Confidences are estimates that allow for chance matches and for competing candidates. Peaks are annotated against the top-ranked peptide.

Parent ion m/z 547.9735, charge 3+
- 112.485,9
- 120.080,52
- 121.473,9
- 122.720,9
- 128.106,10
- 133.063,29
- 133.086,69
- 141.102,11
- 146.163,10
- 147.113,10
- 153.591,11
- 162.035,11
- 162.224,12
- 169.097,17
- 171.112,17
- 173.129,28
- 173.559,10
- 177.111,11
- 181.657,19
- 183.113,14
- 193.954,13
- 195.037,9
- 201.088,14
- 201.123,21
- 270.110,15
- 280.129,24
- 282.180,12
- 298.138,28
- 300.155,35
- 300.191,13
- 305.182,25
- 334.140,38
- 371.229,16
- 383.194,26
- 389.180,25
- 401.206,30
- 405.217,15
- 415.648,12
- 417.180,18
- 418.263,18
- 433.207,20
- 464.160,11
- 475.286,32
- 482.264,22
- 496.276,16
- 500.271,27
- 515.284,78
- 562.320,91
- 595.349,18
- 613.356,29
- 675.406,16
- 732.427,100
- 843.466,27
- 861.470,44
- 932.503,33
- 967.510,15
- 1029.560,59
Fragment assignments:
y1 +K	147.11
y3 +GT	305.18
y4 +L	418.26
y5 +G	475.29
y6 +S	562.32
y7 +L	675.41
y8 +G	732.43
y9 +E	861.47
y10 +A	932.50
y11 +P	1029.56
y11 2+	515.28
b2 +VT	201.12
b3 +V	300.19
b4 +A	371.23
b5 +E	500.27
b6 +I	613.36
b10	967.51
y9-H2O	843.47
b2-H2O	183.11
b3-H2O	282.18
b5-H2O	482.26
b6-H2O	595.35
a2	173.13
int PA-CO	141.10
int PA	169.10
int VA	171.11
int AE	201.09
int PAE-H2O	280.13
int PAE	298.14
int VAE	300.16
int TVAE	401.21
Potential peptides:
- VTVAEIPAEGLSGLGTK (99%)
Elemental formula: C72H124N18O25
Neutral mass: 1640.899 Da
Specificity: one end was not made by the enzyme
Stretches of unproven order: V1-T2, G15-T16

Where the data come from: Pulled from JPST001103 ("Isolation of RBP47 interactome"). Species of origin: Arabidopsis thaliana. Sample details: material: leaf; extract: anti-GFP immunoprecipitate, on-bead tryptic digest. Proteolytic enzyme: trypsin. Run on LTQ Orbitrap.